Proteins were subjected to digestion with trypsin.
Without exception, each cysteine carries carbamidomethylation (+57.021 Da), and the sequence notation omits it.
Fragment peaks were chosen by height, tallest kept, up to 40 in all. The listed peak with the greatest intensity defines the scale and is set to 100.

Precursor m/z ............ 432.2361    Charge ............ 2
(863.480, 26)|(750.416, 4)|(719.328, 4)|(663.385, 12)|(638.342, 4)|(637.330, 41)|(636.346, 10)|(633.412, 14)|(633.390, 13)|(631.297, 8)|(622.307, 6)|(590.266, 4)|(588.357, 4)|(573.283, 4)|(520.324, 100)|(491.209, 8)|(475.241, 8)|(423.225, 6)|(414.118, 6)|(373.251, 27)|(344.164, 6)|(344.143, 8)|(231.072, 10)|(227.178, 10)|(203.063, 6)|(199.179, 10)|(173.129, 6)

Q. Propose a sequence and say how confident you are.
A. DDIFVVR
Confidence in the match: 90%
Runners-up: none in contention

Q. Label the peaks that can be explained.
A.
ion	m/z
a2	203.063
b3	344.143
y3	373.251
precursor-H2O++	423.225
b4	491.209
y4	520.324
y5	633.412